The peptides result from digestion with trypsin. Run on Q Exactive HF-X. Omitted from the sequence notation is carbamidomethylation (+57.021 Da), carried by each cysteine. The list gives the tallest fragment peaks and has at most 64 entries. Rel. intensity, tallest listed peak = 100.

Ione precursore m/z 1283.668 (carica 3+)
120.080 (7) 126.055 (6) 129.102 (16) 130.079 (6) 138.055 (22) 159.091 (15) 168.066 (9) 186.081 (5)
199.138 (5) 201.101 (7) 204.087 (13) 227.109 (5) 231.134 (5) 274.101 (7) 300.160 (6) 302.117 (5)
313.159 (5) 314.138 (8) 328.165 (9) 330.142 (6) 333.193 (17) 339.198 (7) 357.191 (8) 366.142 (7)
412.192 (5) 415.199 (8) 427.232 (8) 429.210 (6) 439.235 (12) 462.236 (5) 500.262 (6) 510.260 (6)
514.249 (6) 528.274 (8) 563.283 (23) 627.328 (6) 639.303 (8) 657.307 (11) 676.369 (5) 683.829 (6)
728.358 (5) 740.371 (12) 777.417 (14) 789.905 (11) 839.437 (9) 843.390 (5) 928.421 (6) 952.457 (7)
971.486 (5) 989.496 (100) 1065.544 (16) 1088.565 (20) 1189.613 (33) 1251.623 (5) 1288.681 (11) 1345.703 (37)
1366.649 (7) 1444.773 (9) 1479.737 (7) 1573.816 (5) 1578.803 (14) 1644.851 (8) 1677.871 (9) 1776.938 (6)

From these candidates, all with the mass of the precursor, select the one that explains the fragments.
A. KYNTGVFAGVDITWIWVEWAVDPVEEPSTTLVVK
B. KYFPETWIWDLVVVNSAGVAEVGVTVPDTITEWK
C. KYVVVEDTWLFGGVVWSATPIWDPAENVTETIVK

Select B (KYFPETWIWDLVVVNSAGVAEVGVTVPDTITEWK). b and y ions that find a matching peak: 0 for A, 26 for B and 0 for C.

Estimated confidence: 0.99
Peak assignments:
y2: 333.193
y3: 462.236
y4: 563.283
y5: 676.369
y6: 777.417
y8: 989.496
y9: 1088.565
y10: 1189.613
y11: 1288.681
y12: 1345.703
y13: 1444.773
y14: 1573.816
y15: 1644.851
b3: 439.235
b7: 952.457
b8: 1065.544
b9: 1251.623
b10: 1366.649
b10^2: 683.829
b11: 1479.737
b11^2: 740.371
b12: 1578.803
b12^2: 789.905
b13: 1677.871
b13^2: 839.437
b14: 1776.938
y1-H2O: 129.102
y8-H2O: 971.486
internal-WD: 302.117
internal-PDT: 314.138
internal-NSAG: 330.142
internal-IWD: 415.199
internal-PDTITE: 657.307
imm F: 120.080
imm W: 159.091